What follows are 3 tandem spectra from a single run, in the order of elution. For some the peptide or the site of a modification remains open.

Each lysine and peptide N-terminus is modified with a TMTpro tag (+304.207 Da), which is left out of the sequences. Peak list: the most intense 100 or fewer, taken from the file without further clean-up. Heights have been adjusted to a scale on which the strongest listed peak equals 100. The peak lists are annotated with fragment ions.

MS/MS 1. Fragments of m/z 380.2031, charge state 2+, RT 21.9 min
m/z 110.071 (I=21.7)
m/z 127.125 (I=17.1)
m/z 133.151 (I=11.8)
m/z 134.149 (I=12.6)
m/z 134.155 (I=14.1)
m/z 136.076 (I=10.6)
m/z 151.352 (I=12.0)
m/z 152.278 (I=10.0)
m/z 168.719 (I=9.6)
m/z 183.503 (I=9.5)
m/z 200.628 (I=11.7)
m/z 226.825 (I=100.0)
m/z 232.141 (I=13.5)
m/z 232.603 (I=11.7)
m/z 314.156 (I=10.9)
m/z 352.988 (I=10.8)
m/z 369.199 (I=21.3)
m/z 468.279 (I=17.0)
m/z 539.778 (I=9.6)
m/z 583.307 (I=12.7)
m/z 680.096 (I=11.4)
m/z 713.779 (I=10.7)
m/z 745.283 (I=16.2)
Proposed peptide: unknown

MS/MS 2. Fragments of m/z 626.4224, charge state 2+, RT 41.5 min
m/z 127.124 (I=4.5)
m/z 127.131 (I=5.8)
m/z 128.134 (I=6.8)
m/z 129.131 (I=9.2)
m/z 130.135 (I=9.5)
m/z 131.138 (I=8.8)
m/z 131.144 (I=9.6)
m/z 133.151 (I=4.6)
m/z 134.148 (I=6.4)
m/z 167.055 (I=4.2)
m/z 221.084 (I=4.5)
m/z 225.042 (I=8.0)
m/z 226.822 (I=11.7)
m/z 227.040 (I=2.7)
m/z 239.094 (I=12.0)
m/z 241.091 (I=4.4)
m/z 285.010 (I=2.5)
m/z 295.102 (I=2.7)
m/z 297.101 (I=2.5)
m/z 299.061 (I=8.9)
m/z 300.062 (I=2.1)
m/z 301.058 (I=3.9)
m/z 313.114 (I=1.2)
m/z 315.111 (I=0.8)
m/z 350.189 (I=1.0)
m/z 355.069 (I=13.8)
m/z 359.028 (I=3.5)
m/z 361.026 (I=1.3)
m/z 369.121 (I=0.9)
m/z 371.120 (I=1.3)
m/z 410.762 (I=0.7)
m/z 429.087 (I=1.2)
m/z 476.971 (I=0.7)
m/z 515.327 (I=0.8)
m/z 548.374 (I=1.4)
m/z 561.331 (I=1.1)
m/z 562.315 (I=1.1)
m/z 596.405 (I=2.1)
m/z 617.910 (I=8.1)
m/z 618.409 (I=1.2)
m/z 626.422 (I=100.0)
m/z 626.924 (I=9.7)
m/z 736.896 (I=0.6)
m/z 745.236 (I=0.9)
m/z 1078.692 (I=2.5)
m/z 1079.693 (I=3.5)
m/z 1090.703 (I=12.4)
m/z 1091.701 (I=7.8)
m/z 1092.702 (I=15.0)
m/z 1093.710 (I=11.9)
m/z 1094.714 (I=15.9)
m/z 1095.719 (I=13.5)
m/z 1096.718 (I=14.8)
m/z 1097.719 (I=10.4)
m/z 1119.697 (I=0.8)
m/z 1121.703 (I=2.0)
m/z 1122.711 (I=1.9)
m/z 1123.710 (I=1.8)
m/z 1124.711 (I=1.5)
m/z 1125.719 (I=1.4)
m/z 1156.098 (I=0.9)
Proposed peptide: not identified

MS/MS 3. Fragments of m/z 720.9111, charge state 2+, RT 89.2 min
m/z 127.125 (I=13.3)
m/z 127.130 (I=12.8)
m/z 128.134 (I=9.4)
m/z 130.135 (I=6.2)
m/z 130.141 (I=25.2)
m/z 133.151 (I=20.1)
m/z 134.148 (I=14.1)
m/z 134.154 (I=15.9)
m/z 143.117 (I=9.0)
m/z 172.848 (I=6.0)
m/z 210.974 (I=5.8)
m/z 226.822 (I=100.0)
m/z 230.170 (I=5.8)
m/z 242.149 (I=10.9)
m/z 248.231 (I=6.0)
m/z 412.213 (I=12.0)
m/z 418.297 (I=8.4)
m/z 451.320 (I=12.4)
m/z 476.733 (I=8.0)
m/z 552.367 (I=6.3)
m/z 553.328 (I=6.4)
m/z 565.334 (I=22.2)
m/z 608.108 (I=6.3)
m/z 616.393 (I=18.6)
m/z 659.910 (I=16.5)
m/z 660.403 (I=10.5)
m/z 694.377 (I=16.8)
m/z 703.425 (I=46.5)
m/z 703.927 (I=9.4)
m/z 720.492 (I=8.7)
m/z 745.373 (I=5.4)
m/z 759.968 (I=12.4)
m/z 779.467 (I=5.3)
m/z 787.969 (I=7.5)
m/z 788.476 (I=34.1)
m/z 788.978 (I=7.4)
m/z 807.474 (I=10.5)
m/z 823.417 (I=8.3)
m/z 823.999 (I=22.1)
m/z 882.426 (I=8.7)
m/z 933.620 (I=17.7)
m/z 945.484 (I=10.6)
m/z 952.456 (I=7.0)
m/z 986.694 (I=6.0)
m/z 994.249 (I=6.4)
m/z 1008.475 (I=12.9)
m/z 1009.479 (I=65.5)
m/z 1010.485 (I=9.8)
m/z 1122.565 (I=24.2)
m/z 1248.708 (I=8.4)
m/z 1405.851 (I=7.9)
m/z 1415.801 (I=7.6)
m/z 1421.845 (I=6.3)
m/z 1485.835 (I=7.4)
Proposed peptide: not identified

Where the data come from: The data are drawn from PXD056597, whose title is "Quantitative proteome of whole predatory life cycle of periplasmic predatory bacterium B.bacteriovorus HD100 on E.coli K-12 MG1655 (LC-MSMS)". Source species: Bdellovibrio bacteriovorus HD100. Protease for the digest: trypsin. Spectra from Orbitrap Fusion Lumos.